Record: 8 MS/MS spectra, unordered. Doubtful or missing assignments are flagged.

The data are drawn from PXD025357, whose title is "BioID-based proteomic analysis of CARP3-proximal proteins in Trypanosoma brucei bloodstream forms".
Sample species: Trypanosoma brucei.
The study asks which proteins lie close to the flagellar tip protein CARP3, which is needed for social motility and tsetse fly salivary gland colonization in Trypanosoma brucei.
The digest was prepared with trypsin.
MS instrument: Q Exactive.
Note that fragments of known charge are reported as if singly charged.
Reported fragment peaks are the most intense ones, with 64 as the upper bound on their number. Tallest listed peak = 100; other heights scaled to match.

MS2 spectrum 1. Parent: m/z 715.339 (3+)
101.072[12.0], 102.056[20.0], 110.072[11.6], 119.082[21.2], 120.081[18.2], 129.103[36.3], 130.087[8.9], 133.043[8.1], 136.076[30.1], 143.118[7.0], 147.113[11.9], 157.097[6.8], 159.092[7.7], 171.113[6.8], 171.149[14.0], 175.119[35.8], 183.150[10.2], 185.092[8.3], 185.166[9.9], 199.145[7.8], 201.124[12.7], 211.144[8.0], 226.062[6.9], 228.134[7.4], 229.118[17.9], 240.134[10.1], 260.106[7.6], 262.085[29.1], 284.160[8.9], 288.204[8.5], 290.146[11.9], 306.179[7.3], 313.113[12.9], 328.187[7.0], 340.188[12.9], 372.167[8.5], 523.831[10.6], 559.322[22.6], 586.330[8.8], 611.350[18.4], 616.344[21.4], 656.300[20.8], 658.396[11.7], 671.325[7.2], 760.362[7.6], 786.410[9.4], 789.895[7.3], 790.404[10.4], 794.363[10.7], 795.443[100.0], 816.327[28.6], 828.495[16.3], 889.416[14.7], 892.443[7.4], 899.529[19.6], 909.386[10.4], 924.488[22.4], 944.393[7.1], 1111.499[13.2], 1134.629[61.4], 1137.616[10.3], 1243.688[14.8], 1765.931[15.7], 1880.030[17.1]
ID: LDETFGAQGITTDC[+57.0215]C[+57.0215]VTVR as its M+1 isotope
P(correct): 70%
Not ruled out: NSSRSSTSDNAANGHVANINK (10%)
Peak labels (first sequence):
101.072[12.0] immonium Q, 102.056[20.0] immonium E, 110.072[11.6] ?, 119.082[21.2] ?, 120.081[18.2] immonium F, 129.103[36.3] ?, 130.087[8.9] ?, 133.043[8.1] immonium C(cam), 136.076[30.1] ?, 143.118[7.0] ?, 147.113[11.9] ?, 157.097[6.8] ?, 159.092[7.7] ?, 171.113[6.8] ?, 171.149[14.0] ?, 175.119[35.8] y1, 183.150[10.2] ?, 185.092[8.3] ?, 185.166[9.9] ?, 199.145[7.8] ?, 201.124[12.7] a2, 211.144[8.0] ?, 226.062[6.9] ?, 228.134[7.4] ?, 229.118[17.9] b2, 240.134[10.1] ?, 260.106[7.6] ?, 262.085[29.1] ?, 284.160[8.9] ?, 288.204[8.5] ?, 290.146[11.9] ?, 306.179[7.3] ?, 313.113[12.9] ?, 328.187[7.0] ?, 340.188[12.9] ?, 372.167[8.5] ?, 523.831[10.6] ?, 559.322[22.6] ?, 586.330[8.8] ?, 611.350[18.4] ?, 616.344[21.4] ?, 656.300[20.8] ?, 658.396[11.7] ?, 671.325[7.2] ?, 760.362[7.6] y14-H2O++, 786.410[9.4] ?, 789.895[7.3] ?, 790.404[10.4] ?, 794.363[10.7] y6, 795.443[100.0] ?, 816.327[28.6] ?, 828.495[16.3] ?, 889.416[14.7] ?, 892.443[7.4] ?, 899.529[19.6] ?, 909.386[10.4] y7, 924.488[22.4] ?, 944.393[7.1] ?, 1111.499[13.2] y9, 1134.629[61.4] ?, 1137.616[10.3] ?, 1243.688[14.8] ?, 1765.931[15.7] ?, 1880.030[17.1] ?

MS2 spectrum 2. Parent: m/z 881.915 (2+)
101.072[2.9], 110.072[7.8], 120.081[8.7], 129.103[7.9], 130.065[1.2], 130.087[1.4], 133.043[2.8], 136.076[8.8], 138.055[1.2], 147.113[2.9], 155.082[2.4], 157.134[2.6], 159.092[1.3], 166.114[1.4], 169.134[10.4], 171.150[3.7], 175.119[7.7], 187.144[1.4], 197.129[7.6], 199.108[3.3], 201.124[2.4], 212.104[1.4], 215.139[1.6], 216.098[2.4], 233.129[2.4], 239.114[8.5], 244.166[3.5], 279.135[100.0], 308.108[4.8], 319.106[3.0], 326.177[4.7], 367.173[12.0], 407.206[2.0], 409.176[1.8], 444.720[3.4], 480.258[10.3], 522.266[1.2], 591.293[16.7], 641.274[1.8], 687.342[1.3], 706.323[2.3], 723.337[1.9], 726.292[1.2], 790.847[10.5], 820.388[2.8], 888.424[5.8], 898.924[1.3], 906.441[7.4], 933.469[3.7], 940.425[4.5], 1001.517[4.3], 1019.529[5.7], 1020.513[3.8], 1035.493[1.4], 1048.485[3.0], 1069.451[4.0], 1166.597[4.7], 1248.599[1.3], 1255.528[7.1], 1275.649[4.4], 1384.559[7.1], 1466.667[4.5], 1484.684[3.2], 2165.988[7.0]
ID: THQLPNNTIFC[+57.0215]GTPY
P(correct): 99%
Not ruled out: none
Formula: C78H115N21O24S
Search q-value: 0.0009
Protein's organism: Trypanosoma brucei
Peak labels:
101.072[2.9] immonium Q, 110.072[7.8] immonium H, 120.081[8.7] immonium F, 129.103[7.9] ?, 130.065[1.2] ?, 130.087[1.4] ?, 133.043[2.8] immonium C(cam), 136.076[8.8] immonium Y, 138.055[1.2] ?, 147.113[2.9] ?, 155.082[2.4] ?, 157.134[2.6] ?, 159.092[1.3] ?, 166.114[1.4] ?, 169.134[10.4] ?, 171.150[3.7] ?, 175.119[7.7] ?, 187.144[1.4] int TI-CO, 197.129[7.6] int TI-H2O, 199.108[3.3] int TP, 201.124[2.4] ?, 212.104[1.4] int PN, 215.139[1.6] int TI, 216.098[2.4] int NT, 233.129[2.4] ?, 239.114[8.5] b2, 244.166[3.5] ?, 279.135[100.0] y2, 308.108[4.8] int FC[+57.0215], 319.106[3.0] int C[+57.0215]GT, 326.177[4.7] ?, 367.173[12.0] b3, 407.206[2.0] ?, 409.176[1.8] ?, 444.720[3.4] b8-H2O++, 480.258[10.3] b4, 522.266[1.2] ?, 591.293[16.7] ?, 641.274[1.8] ?, 687.342[1.3] ?, 706.323[2.3] ?, 723.337[1.9] ?, 726.292[1.2] y6-H2O, 790.847[10.5] ?, 820.388[2.8] ?, 888.424[5.8] ?, 898.924[1.3] ?, 906.441[7.4] b8, 933.469[3.7] ?, 940.425[4.5] y8-H2O, 1001.517[4.3] b9-H2O, 1019.529[5.7] b9, 1020.513[3.8] ?, 1035.493[1.4] ?, 1048.485[3.0] ?, 1069.451[4.0] ?, 1166.597[4.7] b10, 1248.599[1.3] ?, 1255.528[7.1] ?, 1275.649[4.4] ?, 1384.559[7.1] ?, 1466.667[4.5] ?, 1484.684[3.2] ?, 2165.988[7.0] ?

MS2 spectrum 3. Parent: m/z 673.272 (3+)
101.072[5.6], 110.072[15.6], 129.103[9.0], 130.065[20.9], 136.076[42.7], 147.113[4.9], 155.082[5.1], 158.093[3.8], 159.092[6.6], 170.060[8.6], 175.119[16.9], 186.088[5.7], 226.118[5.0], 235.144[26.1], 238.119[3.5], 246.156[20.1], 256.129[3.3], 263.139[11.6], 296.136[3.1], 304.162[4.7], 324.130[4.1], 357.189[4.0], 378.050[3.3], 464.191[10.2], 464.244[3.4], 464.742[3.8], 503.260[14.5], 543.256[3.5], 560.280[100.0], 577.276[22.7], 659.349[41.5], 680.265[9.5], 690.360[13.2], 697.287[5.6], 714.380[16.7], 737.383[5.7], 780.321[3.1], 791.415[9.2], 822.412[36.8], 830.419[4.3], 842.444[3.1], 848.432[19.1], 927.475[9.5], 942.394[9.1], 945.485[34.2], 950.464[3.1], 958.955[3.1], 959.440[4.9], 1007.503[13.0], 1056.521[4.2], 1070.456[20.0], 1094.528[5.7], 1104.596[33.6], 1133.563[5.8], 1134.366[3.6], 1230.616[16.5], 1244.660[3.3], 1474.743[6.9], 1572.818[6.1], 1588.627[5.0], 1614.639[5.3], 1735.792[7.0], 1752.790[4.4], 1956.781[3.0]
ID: GSGDGDDN[+0.9840]SGHNEGGEGNIAR as its M+2 isotope
P(correct): 30%
Not ruled out: GSGDGDDNSGHNEGGEGNIAR as its M+3 isotope (5%)
Peak labels (first sequence):
101.072[5.6] ?, 110.072[15.6] immonium H, 129.103[9.0] ?, 130.065[20.9] ?, 136.076[42.7] ?, 147.113[4.9] ?, 155.082[5.1] ?, 158.093[3.8] y1-NH3, 159.092[6.6] ?, 170.060[8.6] ?, 175.119[16.9] y1, 186.088[5.7] ?, 226.118[5.0] ?, 235.144[26.1] ?, 238.119[3.5] ?, 246.156[20.1] y2, 256.129[3.3] ?, 263.139[11.6] ?, 296.136[3.1] ?, 304.162[4.7] ?, 324.130[4.1] ?, 357.189[4.0] ?, 378.050[3.3] ?, 464.191[10.2] ?, 464.244[3.4] ?, 464.742[3.8] ?, 503.260[14.5] ?, 543.256[3.5] ?, 560.280[100.0] ?, 577.276[22.7] y11++, 659.349[41.5] y6, 680.265[9.5] ?, 690.360[13.2] ?, 697.287[5.6] ?, 714.380[16.7] ?, 737.383[5.7] ?, 780.321[3.1] ?, 791.415[9.2] ?, 822.412[36.8] ?, 830.419[4.3] ?, 842.444[3.1] ?, 848.432[19.1] ?, 927.475[9.5] ?, 942.394[9.1] ?, 945.485[34.2] ?, 950.464[3.1] ?, 958.955[3.1] ?, 959.440[4.9] ?, 1007.503[13.0] ?, 1056.521[4.2] ?, 1070.456[20.0] ?, 1094.528[5.7] ?, 1104.596[33.6] ?, 1133.563[5.8] ?, 1134.366[3.6] ?, 1230.616[16.5] ?, 1244.660[3.3] ?, 1474.743[6.9] ?, 1572.818[6.1] ?, 1588.627[5.0] ?, 1614.639[5.3] ?, 1735.792[7.0] ?, 1752.790[4.4] ?, 1956.781[3.0] ?

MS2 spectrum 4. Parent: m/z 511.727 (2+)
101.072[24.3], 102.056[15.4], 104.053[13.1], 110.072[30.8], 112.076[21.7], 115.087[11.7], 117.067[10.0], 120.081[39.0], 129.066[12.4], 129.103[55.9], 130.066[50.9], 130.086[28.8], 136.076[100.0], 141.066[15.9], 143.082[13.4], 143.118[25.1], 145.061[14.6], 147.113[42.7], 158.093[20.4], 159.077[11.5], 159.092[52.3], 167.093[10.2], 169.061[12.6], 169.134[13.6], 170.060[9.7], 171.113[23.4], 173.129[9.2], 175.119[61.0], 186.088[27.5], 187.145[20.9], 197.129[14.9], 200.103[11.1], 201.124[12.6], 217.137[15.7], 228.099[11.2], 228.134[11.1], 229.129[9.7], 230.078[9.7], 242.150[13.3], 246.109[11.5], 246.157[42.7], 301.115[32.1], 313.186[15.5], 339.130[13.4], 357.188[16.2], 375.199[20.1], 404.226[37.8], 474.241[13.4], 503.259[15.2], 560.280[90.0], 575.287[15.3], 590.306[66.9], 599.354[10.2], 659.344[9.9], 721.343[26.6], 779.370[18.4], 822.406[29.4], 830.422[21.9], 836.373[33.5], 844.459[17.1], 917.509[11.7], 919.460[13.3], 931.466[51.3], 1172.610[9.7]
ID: ANDMWSAAR as its M+1 isotope
P(correct): 90%
Not ruled out: none
Formula: C42H64N14O14S
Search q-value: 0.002
Protein's organism: Trypanosoma brucei
Peak labels:
101.072[24.3] ?, 102.056[15.4] ?, 104.053[13.1] immonium M, 110.072[30.8] ?, 112.076[21.7] ?, 115.087[11.7] ?, 117.067[10.0] ?, 120.081[39.0] ?, 129.066[12.4] ?, 129.103[55.9] ?, 130.066[50.9] ?, 130.086[28.8] ?, 136.076[100.0] ?, 141.066[15.9] ?, 143.082[13.4] ?, 143.118[25.1] ?, 145.061[14.6] ?, 147.113[42.7] ?, 158.093[20.4] a2, 159.077[11.5] ?, 159.092[52.3] immonium W, 167.093[10.2] ?, 169.061[12.6] b2-NH3, 169.134[13.6] ?, 170.060[9.7] ?, 171.113[23.4] ?, 173.129[9.2] ?, 175.119[61.0] y1, 186.088[27.5] b2, 187.145[20.9] ?, 197.129[14.9] ?, 200.103[11.1] ?, 201.124[12.6] ?, 217.137[15.7] ?, 228.099[11.2] ?, 228.134[11.1] ?, 229.129[9.7] y2-NH3, 230.078[9.7] ?, 242.150[13.3] ?, 246.109[11.5] ?, 246.157[42.7] y2, 301.115[32.1] b3, 313.186[15.5] ?, 339.130[13.4] ?, 357.188[16.2] ?, 375.199[20.1] ?, 404.226[37.8] y4, 474.241[13.4] ?, 503.259[15.2] ?, 560.280[90.0] ?, 575.287[15.3] ?, 590.306[66.9] y5, 599.354[10.2] ?, 659.344[9.9] ?, 721.343[26.6] y6, 779.370[18.4] ?, 822.406[29.4] ?, 830.422[21.9] ?, 836.373[33.5] y7, 844.459[17.1] ?, 917.509[11.7] ?, 919.460[13.3] ?, 931.466[51.3] ?, 1172.610[9.7] ?

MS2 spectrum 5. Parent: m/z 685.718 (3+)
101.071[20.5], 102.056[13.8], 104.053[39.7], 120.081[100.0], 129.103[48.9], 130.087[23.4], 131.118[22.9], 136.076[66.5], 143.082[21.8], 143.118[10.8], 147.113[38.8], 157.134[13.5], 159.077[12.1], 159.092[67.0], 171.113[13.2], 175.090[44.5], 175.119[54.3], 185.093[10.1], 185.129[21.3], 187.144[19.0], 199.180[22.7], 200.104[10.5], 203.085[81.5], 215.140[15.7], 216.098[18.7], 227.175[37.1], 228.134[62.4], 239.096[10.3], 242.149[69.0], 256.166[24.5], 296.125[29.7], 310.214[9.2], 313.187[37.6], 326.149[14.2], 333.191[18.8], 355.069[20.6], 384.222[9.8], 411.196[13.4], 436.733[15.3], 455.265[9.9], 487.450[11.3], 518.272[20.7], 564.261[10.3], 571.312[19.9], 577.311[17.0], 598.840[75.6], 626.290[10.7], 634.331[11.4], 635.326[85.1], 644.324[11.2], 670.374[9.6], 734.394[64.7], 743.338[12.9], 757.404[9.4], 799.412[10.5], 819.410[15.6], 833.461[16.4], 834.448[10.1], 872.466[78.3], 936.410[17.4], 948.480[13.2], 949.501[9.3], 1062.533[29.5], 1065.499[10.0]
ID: AALQAIALQLNDVVGSMK[+57.0215]R
P(correct): 65%
Not ruled out: AALQAIALQLNDVVGSM[+57.0215]KR (10%)
Peak labels (first sequence):
101.071[20.5] immonium Q, 102.056[13.8] ?, 104.053[39.7] immonium M, 120.081[100.0] ?, 129.103[48.9] ?, 130.087[23.4] ?, 131.118[22.9] ?, 136.076[66.5] ?, 143.082[21.8] b2, 143.118[10.8] ?, 147.113[38.8] ?, 157.134[13.5] ?, 159.077[12.1] ?, 159.092[67.0] ?, 171.113[13.2] ?, 175.090[44.5] ?, 175.119[54.3] y1, 185.093[10.1] ?, 185.129[21.3] ?, 187.144[19.0] ?, 199.180[22.7] ?, 200.104[10.5] ?, 203.085[81.5] ?, 215.140[15.7] ?, 216.098[18.7] ?, 227.175[37.1] ?, 228.134[62.4] ?, 239.096[10.3] ?, 242.149[69.0] ?, 256.166[24.5] b3, 296.125[29.7] ?, 310.214[9.2] ?, 313.187[37.6] int ALQ, 326.149[14.2] ?, 333.191[18.8] ?, 355.069[20.6] ?, 384.222[9.8] b4, 411.196[13.4] ?, 436.733[15.3] ?, 455.265[9.9] b5, 487.450[11.3] ?, 518.272[20.7] ?, 564.261[10.3] ?, 571.312[19.9] ?, 577.311[17.0] ?, 598.840[75.6] ?, 626.290[10.7] ?, 634.331[11.4] ?, 635.326[85.1] y5, 644.324[11.2] ?, 670.374[9.6] ?, 734.394[64.7] y6, 743.338[12.9] ?, 757.404[9.4] ?, 799.412[10.5] ?, 819.410[15.6] ?, 833.461[16.4] y7, 834.448[10.1] ?, 872.466[78.3] ?, 936.410[17.4] ?, 948.480[13.2] y8, 949.501[9.3] ?, 1062.533[29.5] y9, 1065.499[10.0] ?

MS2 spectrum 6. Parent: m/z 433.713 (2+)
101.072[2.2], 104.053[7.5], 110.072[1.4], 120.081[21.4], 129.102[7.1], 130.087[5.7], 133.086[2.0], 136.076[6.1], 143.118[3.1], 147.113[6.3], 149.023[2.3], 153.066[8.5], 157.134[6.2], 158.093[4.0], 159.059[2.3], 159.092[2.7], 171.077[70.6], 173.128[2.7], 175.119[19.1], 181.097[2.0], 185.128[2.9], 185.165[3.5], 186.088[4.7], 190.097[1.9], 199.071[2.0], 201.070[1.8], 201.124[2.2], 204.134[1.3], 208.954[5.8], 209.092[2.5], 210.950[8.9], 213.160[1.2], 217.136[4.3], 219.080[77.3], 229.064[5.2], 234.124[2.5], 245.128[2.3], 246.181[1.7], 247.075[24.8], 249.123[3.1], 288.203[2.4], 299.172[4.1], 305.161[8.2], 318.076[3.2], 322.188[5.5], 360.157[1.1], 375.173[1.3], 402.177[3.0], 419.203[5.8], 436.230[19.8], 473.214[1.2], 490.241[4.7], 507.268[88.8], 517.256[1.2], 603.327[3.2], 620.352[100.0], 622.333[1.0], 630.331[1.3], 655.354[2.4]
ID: DMIAW[+3.9949]AR
P(correct): 90%
Not ruled out: none
Formula: C37H59N11O11S
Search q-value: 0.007
Protein's organism: Trypanosoma brucei
Peak labels:
101.072[2.2] ?, 104.053[7.5] immonium M, 110.072[1.4] ?, 120.081[21.4] ?, 129.102[7.1] ?, 130.087[5.7] ?, 133.086[2.0] ?, 136.076[6.1] ?, 143.118[3.1] ?, 147.113[6.3] ?, 149.023[2.3] ?, 153.066[8.5] ?, 157.134[6.2] int IA-CO, 158.093[4.0] y1-NH3, 159.059[2.3] ?, 159.092[2.7] immonium W, 171.077[70.6] ?, 173.128[2.7] ?, 175.119[19.1] y1, 181.097[2.0] ?, 185.128[2.9] int IA, 185.165[3.5] ?, 186.088[4.7] ?, 190.097[1.9] ?, 199.071[2.0] ?, 201.070[1.8] ?, 201.124[2.2] ?, 204.134[1.3] ?, 208.954[5.8] ?, 209.092[2.5] ?, 210.950[8.9] ?, 213.160[1.2] ?, 217.136[4.3] ?, 219.080[77.3] a2, 229.064[5.2] b2-H2O, 234.124[2.5] ?, 245.128[2.3] ?, 246.181[1.7] ?, 247.075[24.8] b2, 249.123[3.1] ?, 288.203[2.4] ?, 299.172[4.1] ?, 305.161[8.2] ?, 318.076[3.2] ?, 322.188[5.5] ?, 360.157[1.1] b3, 375.173[1.3] ?, 402.177[3.0] ?, 419.203[5.8] y3-NH3, 436.230[19.8] y3, 473.214[1.2] ?, 490.241[4.7] y4-NH3, 507.268[88.8] y4, 517.256[1.2] ?, 603.327[3.2] y5-NH3, 620.352[100.0] y5, 622.333[1.0] ?, 630.331[1.3] ?, 655.354[2.4] ?

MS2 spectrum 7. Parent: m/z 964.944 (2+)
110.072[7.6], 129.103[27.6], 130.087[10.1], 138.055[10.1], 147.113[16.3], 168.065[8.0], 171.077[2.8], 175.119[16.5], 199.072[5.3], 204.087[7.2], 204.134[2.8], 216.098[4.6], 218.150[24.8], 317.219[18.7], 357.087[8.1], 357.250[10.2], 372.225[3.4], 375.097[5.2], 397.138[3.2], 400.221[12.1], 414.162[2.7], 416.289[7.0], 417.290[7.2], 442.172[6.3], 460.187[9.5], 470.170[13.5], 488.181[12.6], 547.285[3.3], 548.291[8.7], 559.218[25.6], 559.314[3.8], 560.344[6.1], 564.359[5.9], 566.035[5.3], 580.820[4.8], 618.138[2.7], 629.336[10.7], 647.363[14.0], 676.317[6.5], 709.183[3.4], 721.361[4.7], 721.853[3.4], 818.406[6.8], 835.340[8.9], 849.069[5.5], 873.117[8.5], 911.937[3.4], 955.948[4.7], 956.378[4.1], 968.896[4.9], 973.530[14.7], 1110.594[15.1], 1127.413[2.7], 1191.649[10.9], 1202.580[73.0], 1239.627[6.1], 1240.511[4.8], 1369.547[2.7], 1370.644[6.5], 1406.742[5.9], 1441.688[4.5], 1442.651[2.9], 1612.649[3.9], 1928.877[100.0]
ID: C[+39.9949]GSSIAMEHGNIEGSVVAK
P(correct): 70%
Not ruled out: none
Peak labels:
110.072[7.6] immonium H, 129.103[27.6] y1-H2O, 130.087[10.1] y1-NH3, 138.055[10.1] ?, 147.113[16.3] y1, 168.065[8.0] ?, 171.077[2.8] ?, 175.119[16.5] ?, 199.072[5.3] ?, 204.087[7.2] ?, 204.134[2.8] ?, 216.098[4.6] ?, 218.150[24.8] y2, 317.219[18.7] y3, 357.087[8.1] b4-H2O, 357.250[10.2] ?, 372.225[3.4] ?, 375.097[5.2] b4, 397.138[3.2] ?, 400.221[12.1] ?, 414.162[2.7] ?, 416.289[7.0] y4, 417.290[7.2] ?, 442.172[6.3] ?, 460.187[9.5] a5, 470.170[13.5] b5-H2O, 488.181[12.6] b5, 547.285[3.3] y11-NH3++, 548.291[8.7] ?, 559.218[25.6] b6, 559.314[3.8] ?, 560.344[6.1] y6, 564.359[5.9] ?, 566.035[5.3] ?, 580.820[4.8] ?, 618.138[2.7] ?, 629.336[10.7] ?, 647.363[14.0] ?, 676.317[6.5] ?, 709.183[3.4] ?, 721.361[4.7] y14++, 721.853[3.4] ?, 818.406[6.8] ?, 835.340[8.9] ?, 849.069[5.5] ?, 873.117[8.5] ?, 911.937[3.4] ?, 955.948[4.7] precursor-H2O++, 956.378[4.1] ?, 968.896[4.9] ?, 973.530[14.7] y10, 1110.594[15.1] y11, 1127.413[2.7] b11, 1191.649[10.9] ?, 1202.580[73.0] ?, 1239.627[6.1] y12, 1240.511[4.8] b12, 1369.547[2.7] b13, 1370.644[6.5] ?, 1406.742[5.9] ?, 1441.688[4.5] ?, 1442.651[2.9] ?, 1612.649[3.9] ?, 1928.877[100.0] precursor

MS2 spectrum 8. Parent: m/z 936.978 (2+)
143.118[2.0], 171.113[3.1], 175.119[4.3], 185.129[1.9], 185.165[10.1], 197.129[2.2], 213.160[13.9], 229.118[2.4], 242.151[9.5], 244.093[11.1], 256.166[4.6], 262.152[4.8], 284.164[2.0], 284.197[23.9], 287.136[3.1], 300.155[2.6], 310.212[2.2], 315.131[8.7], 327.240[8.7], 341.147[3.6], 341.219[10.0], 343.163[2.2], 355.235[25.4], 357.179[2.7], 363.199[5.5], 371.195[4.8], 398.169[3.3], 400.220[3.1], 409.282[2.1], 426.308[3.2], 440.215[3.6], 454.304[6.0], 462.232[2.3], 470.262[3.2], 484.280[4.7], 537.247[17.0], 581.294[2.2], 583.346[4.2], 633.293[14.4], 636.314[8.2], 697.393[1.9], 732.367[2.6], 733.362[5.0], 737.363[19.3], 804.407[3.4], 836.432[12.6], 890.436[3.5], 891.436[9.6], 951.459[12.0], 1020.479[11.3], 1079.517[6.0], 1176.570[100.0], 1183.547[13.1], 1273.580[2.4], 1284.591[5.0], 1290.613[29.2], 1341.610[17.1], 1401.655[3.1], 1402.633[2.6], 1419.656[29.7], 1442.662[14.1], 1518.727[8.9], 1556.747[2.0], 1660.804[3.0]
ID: VIAAVENPQDVTVC[+71.0371]STR
P(correct): 90%
Not ruled out: none
Formula: C78H133N23O28S
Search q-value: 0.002
Peak labels:
143.118[2.0] int AV-CO, 171.113[3.1] int AV, 175.119[4.3] y1, 185.129[1.9] int IA, 185.165[10.1] a2, 197.129[2.2] ?, 213.160[13.9] b2, 229.118[2.4] int VE, 242.151[9.5] int AAV, 244.093[11.1] int EN, 256.166[4.6] int IAA, 262.152[4.8] ?, 284.164[2.0] ?, 284.197[23.9] b3, 287.136[3.1] ?, 300.155[2.6] int AVE, 310.212[2.2] ?, 315.131[8.7] ?, 327.240[8.7] a4, 341.147[3.6] int ENP, 341.219[10.0] ?, 343.163[2.2] int VEN, 355.235[25.4] b4, 357.179[2.7] ?, 363.199[5.5] y3, 371.195[4.8] int AAVE, 398.169[3.3] ?, 400.220[3.1] ?, 409.282[2.1] ?, 426.308[3.2] a5, 440.215[3.6] int VENP, 454.304[6.0] b5, 462.232[2.3] ?, 470.262[3.2] ?, 484.280[4.7] ?, 537.247[17.0] y4, 581.294[2.2] ?, 583.346[4.2] b6, 633.293[14.4] ?, 636.314[8.2] y5, 697.393[1.9] b7, 732.367[2.6] ?, 733.362[5.0] ?, 737.363[19.3] y6, 804.407[3.4] ?, 836.432[12.6] y7, 890.436[3.5] ?, 891.436[9.6] ?, 951.459[12.0] y8, 1020.479[11.3] ?, 1079.517[6.0] y9, 1176.570[100.0] y10, 1183.547[13.1] ?, 1273.580[2.4] y11-NH3, 1284.591[5.0] ?, 1290.613[29.2] y11, 1341.610[17.1] ?, 1401.655[3.1] y12-H2O, 1402.633[2.6] y12-NH3, 1419.656[29.7] y12, 1442.662[14.1] ?, 1518.727[8.9] y13, 1556.747[2.0] ?, 1660.804[3.0] y15